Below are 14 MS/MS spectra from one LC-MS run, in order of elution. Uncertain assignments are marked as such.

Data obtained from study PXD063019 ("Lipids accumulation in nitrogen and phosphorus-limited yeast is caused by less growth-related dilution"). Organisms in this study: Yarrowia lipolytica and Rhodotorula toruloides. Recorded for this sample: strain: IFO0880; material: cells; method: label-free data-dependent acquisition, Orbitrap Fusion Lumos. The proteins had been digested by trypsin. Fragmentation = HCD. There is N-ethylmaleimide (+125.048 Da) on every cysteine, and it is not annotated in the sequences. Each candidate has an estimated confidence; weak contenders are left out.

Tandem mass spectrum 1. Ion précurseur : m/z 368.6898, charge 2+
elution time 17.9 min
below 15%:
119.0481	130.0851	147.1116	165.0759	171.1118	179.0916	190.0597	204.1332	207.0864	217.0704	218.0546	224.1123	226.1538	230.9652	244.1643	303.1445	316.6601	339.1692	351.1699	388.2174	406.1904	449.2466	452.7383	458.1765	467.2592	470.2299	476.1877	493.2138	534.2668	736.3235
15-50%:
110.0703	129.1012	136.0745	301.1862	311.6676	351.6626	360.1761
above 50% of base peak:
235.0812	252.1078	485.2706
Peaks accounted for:
147.1116 → y1 +K
244.1643 → y2 +P
301.1862 → y3 +G
388.2174 → y4 +S
485.2706 → y5 +P
311.6676 → y6++ +H
252.1078 → b2 +NH
493.2138 → b5 +PSG
129.1012 → y1-H2O
130.0851 → y1-NH3
226.1538 → y2-H2O
467.2592 → y5-H2O
235.0812 → b2-NH3
476.1877 → b5-NH3
224.1123 → a2
360.1761 → p-NH3++
110.0703 → imm. H
Rank 1: NHPSGPK - 99%
Monoisotopic mass: 735.3664 Da
Error: -1.8 ppm
Backbone bonds with an ion: 6 of 6
Neutral mass: 735.365 Da

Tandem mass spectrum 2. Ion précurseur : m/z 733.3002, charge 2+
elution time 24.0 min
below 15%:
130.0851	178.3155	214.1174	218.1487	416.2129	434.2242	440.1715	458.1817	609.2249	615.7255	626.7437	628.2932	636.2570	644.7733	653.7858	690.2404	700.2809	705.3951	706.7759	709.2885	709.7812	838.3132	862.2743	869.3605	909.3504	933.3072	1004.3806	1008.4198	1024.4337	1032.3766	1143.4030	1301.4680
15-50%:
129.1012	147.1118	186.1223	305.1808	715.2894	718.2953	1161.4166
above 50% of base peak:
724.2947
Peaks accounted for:
147.1118 → y1 +K
218.1487 → y2 +A
305.1808 → y3 +S
434.2242 → y4 +E
1024.4337 → y10
626.7437 → y11++ +C
214.1174 → b2 +NV
636.2570 → b5 +CHG
862.2743 → b7 +SD(+23.96)
933.3072 → b8 +A
1032.3766 → b9 +V
1161.4166 → b10 +E
129.1012 → y1-H2O
130.0851 → y1-NH3
416.2129 → y4-H2O
869.3605 → y9-H2O
1143.4030 → b10-H2O
615.7255 → b11-H2O++
1301.4680 → b12-H2O
186.1223 → a2
1004.3806 → a9
724.2947 → p-H2O++
Rank 1: NVCHGSDAVESAK + an aluminium ion in place of three protons (+23.958 Da) (site open) - 90%
Neutral mass: 1464.586 Da

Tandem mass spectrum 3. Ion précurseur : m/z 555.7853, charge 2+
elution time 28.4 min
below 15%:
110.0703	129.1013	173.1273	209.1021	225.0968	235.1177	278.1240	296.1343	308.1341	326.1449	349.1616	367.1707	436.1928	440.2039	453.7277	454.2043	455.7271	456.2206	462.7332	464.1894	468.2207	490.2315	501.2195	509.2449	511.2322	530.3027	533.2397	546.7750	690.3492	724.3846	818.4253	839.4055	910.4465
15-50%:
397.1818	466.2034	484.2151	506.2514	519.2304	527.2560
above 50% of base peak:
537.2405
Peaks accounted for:
530.3027 → y4
724.3846 → y6 +GH
839.4055 → y7 +D
910.4465 → y8 +A
455.7271 → y8++
506.2514 → y9++ +T
173.1273 → a2
546.7750 → p-H2O++
110.0703 → imm. H
Rank 1: VTADGHQQVR - 90%
Monoisotopic mass: 1109.5578 Da
Error: -1.5 ppm
Backbone bonds with an ion: 5 of 9
Neutral mass: 1109.556 Da

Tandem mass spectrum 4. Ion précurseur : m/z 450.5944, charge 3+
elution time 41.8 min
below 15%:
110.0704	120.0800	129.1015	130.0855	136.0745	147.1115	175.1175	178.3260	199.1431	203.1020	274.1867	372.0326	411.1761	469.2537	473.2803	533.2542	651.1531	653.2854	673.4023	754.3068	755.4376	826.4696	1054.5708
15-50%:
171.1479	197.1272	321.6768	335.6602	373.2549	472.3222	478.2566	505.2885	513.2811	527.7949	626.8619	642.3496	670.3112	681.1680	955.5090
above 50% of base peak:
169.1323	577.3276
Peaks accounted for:
147.1115 → y1 +K
505.2885 → y4 +AMR
642.3496 → y5 +H
321.6768 → y5++
755.4376 → y6 +L
826.4696 → y7 +A
955.5090 → y8 +E
478.2566 → y8++
1054.5708 → y9 +V
527.7949 → y9++
577.3276 → y10++ +V
626.8619 → y11++ +V
197.1272 → b2 +PV
129.1015 → y1-H2O
130.0855 → y1-NH3
469.2537 → y8-H2O++
169.1323 → a2
171.1479 → internal VV-CO
199.1431 → internal VV
110.0704 → imm. H
Rank 1: PVVVEALHAMRK - 99%
Monoisotopic mass: 1348.7649 Da
Error: -2.6 ppm
Backbone bonds with an ion: 9 of 11
Neutral mass: 1348.761 Da

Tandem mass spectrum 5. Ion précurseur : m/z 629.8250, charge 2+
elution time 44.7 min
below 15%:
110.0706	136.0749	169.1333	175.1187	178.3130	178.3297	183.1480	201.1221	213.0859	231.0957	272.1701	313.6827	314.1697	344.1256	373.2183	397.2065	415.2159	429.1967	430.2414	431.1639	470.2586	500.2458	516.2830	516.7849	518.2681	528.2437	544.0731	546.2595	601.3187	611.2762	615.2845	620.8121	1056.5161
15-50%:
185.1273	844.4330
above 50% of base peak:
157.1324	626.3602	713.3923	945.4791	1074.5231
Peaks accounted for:
175.1187 → y1 +R
272.1701 → y2 +P
373.2183 → y3 +T
430.2414 → y4 +G
626.3602 → y6 +PV
313.6827 → y6++
713.3923 → y7 +S
844.4330 → y8 +M
945.4791 → y9 +T
1074.5231 → y10 +E
185.1273 → b2 +AL
314.1697 → b3 +E
415.2159 → b4 +T
546.2595 → b5 +M
1056.5161 → y10-H2O
397.2065 → b4-H2O
528.2437 → b5-H2O
615.2845 → b6-H2O
157.1324 → a2
213.0859 → internal ET-H2O
231.0957 → internal ET
Rank 1: ALETMSPVGTPR - 99%
Monoisotopic mass: 1257.6387 Da
Error: -2.6 ppm
Backbone bonds with an ion: 9 of 11
Neutral mass: 1257.635 Da

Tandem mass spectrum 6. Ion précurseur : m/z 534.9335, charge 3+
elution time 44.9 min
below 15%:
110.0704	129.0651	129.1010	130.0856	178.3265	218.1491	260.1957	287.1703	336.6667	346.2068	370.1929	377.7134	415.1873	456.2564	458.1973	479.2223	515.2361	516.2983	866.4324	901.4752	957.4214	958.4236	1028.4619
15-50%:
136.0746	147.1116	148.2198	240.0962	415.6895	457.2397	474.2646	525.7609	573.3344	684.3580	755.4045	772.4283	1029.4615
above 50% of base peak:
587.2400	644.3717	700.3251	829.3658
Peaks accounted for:
147.1116 → y1 +K
218.1491 → y2 +A
346.2068 → y3 +Q
474.2646 → y4 +Q
573.3344 → y5 +V
287.1703 → y5++
644.3717 → y6 +A
772.4283 → y7 +Q
901.4752 → y8 +E
458.1973 → b4
587.2400 → b5 +E
700.3251 → b6 +L
829.3658 → b7 +E
415.1873 → b7++
957.4214 → b8 +Q
1028.4619 → b9 +A
129.1010 → y1-H2O
130.0856 → y1-NH3
456.2564 → y4-H2O
457.2397 → y4-NH3
755.4045 → y7-NH3
415.6895 → b7++ M+1
958.4236 → b8 M+1
1029.4615 → b9 M+1
Rank 1: DRADELEQAVQQAK selected as M+2 - 90%
Monoisotopic mass: 1599.7853 Da
Backbone bonds with an ion: 10 of 13
Neutral mass: 1601.779 Da (M+2 peak)

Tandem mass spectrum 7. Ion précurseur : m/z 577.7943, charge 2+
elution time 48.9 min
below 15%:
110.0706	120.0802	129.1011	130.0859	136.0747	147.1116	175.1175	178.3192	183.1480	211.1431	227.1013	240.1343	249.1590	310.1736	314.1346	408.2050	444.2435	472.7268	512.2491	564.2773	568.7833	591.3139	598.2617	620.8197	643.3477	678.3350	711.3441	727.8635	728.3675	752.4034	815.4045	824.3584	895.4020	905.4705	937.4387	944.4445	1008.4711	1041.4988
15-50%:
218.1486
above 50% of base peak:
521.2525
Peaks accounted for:
147.1116 → y1 +K
218.1486 → y2 +A
444.2435 → y4 +PE
591.3139 → y5 +F
728.3675 → y6 +H
815.4045 → y7 +S
408.2050 → y7++
944.4445 → y8 +E
472.7268 → y8++
1041.4988 → y9 +P
521.2525 → y9++
211.1431 → b2 +IP
564.2773 → b5 +ESH
711.3441 → b6 +F
937.4387 → b8 +PE
1008.4711 → b9 +A
129.1011 → y1-H2O
130.0859 → y1-NH3
512.2491 → y9-H2O++
183.1480 → a2
568.7833 → p-H2O++
227.1013 → internal PE
314.1346 → internal PES
598.2617 → internal PESHF
110.0706 → imm. H
120.0802 → imm. F
Rank 1: IPESHFPEAK - 99%
Monoisotopic mass: 1153.5768 Da
Error: -2.4 ppm
Backbone bonds with an ion: 8 of 9
Neutral mass: 1153.574 Da

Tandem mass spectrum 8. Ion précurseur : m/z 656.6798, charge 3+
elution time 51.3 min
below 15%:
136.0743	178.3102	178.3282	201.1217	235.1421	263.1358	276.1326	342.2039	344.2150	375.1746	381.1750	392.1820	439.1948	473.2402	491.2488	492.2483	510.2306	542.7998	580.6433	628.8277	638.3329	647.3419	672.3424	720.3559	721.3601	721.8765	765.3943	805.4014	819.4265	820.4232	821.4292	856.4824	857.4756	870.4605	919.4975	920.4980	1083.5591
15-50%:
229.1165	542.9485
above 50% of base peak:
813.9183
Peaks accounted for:
542.7998 → y9++
628.8277 → y11++ +GD
672.3424 → y12++ +S
721.8765 → y13++ +V
765.3943 → y14++ +S
813.9183 → y15++ +P
542.9485 → y15+++
870.4605 → y16++ +I
580.6433 → y16+++
229.1165 → b2 +VE
342.2039 → b3 +I
805.4014 → y15-NH3++
201.1217 → a2
136.0743 → imm. Y
Rank 1: VEIPSVSGDASYRPHVVR - 90%
Monoisotopic mass: 1967.0225 Da
Error: -2.5 ppm
Backbone bonds with an ion: 7 of 17
Neutral mass: 1967.018 Da

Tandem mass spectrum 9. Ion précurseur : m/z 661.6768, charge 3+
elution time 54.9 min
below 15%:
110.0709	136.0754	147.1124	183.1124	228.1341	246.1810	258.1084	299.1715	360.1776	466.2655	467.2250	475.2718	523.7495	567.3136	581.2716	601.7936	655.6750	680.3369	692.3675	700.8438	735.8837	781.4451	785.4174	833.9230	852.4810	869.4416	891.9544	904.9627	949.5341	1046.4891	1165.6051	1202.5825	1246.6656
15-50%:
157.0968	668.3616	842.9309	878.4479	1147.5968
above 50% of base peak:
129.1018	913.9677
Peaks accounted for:
147.1124 → y1 +K
246.1810 → y2 +V
466.2655 → y4 +GY
567.3136 → y5 +T
668.3616 → y6 +T
781.4451 → y7 +I
852.4810 → y8 +A
949.5341 → y9 +P
475.2718 → y9++
1147.5968 → y11 +D(-18.01)T
1246.6656 → y12 +V
692.3675 → y13++ +H
735.8837 → y14++ +S
785.4174 → y15++ +V
842.9309 → y16++ +D
878.4479 → y17++ +A
913.9677 → y18++ +A
157.0968 → b2 +GV
228.1341 → b3 +A
299.1715 → b4 +A
467.2250 → b10++
1202.5825 → b13 +TPA
601.7936 → b13++
833.9230 → y16-H2O++
904.9627 → y18-H2O++
360.1776 → b8-H2O++
129.1018 → a2
655.6750 → p-H2O+++
258.1084 → internal AAD
110.0709 → imm. H
136.0754 → imm. Y
Rank 1: GVAADVSHVD(-18.01)TPAITTGYVK - 70%; else GVAADVSHVDT(-18.01)PAITTGYVK - 10%
Neutral mass: 1982.009 Da

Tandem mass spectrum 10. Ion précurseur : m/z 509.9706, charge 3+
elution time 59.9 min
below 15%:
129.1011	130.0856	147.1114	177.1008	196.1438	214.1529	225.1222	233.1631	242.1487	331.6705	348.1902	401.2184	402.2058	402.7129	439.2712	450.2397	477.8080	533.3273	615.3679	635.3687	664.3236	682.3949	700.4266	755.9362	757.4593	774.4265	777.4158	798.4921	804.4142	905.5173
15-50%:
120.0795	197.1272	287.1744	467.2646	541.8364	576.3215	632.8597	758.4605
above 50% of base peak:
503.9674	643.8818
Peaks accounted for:
147.1114 → y1 +K
477.8080 → y8++
541.8364 → y9++ +Q
615.3679 → y10++ +F
643.8818 → y11++ +G
700.4266 → y12++ +L
242.1487 → b2 +QL
129.1011 → y1-H2O
130.0856 → y1-NH3
533.3273 → y9-NH3++
635.3687 → y11-NH3++
225.1222 → b2-NH3
576.3215 → b10-H2O++
632.8597 → b11-H2O++
682.3949 → b12-H2O++
214.1529 → a2
503.9674 → p-H2O+++
120.0795 → imm. F
Rank 1: QLGFQRPLTQLVK - 99%
Monoisotopic mass: 1526.8933 Da
Error: -2.2 ppm
Backbone bonds with an ion: 6 of 12
Neutral mass: 1526.890 Da

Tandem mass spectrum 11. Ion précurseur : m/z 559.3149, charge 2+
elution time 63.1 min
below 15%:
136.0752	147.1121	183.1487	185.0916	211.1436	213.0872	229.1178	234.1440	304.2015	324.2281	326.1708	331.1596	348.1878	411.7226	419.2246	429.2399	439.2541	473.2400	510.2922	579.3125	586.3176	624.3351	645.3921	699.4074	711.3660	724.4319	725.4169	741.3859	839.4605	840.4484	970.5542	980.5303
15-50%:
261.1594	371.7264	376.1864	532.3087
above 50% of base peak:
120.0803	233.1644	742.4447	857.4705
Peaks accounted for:
147.1121 → y1 +K
234.1440 → y2 +S
348.1878 → y3 +N
419.2246 → y4 +A
532.3087 → y5 +L
645.3921 → y6 +I
742.4447 → y7 +P
371.7264 → y7++
857.4705 → y8 +D
429.2399 → y8++
970.5542 → y9 +L
261.1594 → b2 +FL
376.1864 → b3 +D
473.2400 → b4 +P
586.3176 → b5 +I
699.4074 → b6 +L
331.1596 → y3-NH3
724.4319 → y7-H2O
725.4169 → y7-NH3
839.4605 → y8-H2O
840.4484 → y8-NH3
233.1644 → a2
183.1487 → internal PI-CO
185.0916 → internal DP-CO
211.1436 → internal PI
213.0872 → internal DP
229.1178 → internal LD
324.2281 → internal PIL
326.1708 → internal LDP
439.2541 → internal LDPI
120.0803 → imm. F
Rank 1: FLDPILANSK - 99%
Monoisotopic mass: 1116.6179 Da
Error: -2.4 ppm
Backbone bonds with an ion: 9 of 9
Neutral mass: 1116.615 Da

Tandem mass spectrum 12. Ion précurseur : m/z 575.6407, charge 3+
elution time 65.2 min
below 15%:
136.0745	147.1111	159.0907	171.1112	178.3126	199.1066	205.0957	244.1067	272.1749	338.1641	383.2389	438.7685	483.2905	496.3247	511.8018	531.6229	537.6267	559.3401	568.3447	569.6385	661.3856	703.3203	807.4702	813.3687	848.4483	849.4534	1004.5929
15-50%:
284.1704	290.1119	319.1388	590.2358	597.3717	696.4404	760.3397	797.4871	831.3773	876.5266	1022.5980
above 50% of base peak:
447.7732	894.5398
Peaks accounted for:
147.1111 → y1 +K
284.1704 → y2 +H
383.2389 → y3 +V
496.3247 → y4 +I
597.3717 → y5 +T
696.4404 → y6 +V
797.4871 → y7 +T
894.5398 → y8 +P
447.7732 → y8++
483.2905 → y9++ +A
1022.5980 → y10 +G
511.8018 → y10++
568.3447 → y11++ +I
661.3856 → y12++ +W
537.6267 → y15+++ +S(-18.01)YG
590.2358 → b6
703.3203 → b7 +I
760.3397 → b8 +G
831.3773 → b9 +A
876.5266 → y8-H2O
438.7685 → y8-H2O++
1004.5929 → y10-H2O
559.3401 → y11-H2O++
813.3687 → b9-H2O
569.6385 → p-H2O+++
171.1112 → internal IG
199.1066 → internal PT
244.1067 → internal GW
290.1119 → internal GS(-18.01)Y
136.0745 → imm. Y
159.0907 → imm. W
Rank 1: GGS(-18.01)YGWIGAPTVTIVHK - 85%
Monoisotopic mass: 1723.9046 Da
Error: -2.5 ppm
Backbone bonds with an ion: 13 of 16
Neutral mass: 1723.900 Da

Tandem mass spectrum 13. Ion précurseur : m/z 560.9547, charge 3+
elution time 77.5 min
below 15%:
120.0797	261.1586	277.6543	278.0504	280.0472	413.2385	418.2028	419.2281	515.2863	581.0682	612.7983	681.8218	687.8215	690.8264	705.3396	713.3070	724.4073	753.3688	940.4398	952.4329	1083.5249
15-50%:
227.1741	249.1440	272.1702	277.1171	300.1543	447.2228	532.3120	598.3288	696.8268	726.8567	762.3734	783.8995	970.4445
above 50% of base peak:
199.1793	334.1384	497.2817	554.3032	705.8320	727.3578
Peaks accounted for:
272.1702 → y2 +PR
497.2817 → y4 +PQ
249.1440 → y4++
598.3288 → y5 +T
227.1741 → b2 +LL
413.2385 → b4 +GE
713.3070 → b6 +FE(+23.96)
970.4445 → b9 +LSG
1083.5249 → b10 +I
419.2281 → y8-H2O++
690.8264 → y12-NH3++
952.4329 → b9-H2O
199.1793 → a2
300.1543 → internal LGE
334.1384 → internal GEF
447.2228 → internal LGEF
120.0797 → imm. F
Rank 1: LLGEFELSGITPQPR, carrying an aluminium ion in place of three protons (+23.958 Da) at an undetermined site - 90%
Neutral mass: 1679.842 Da

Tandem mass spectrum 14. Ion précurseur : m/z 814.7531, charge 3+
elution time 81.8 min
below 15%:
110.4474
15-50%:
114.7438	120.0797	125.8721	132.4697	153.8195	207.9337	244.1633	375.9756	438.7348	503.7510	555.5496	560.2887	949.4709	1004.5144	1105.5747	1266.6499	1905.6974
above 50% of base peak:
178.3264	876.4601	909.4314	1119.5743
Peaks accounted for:
244.1633 → y2 +PK
876.4601 → y8
438.7348 → y8++
1004.5144 → y10 +GA
1105.5747 → y11 +T
909.4314 → b8
503.7510 → b9++ +P
1119.5743 → b10 +I
560.2887 → b10++
1266.6499 → b11 +F
120.0797 → imm. F
Rank 1: D(-18.01)GVREQIEPIFATGAPTMFGVPK - 15%; else DGVRE(-18.01)QIEPIFATGAPTMFGVPK - 10%; else DGVREQIE(-18.01)PIFATGAPTMFGVPK - 10%
Neutral mass: 2441.237 Da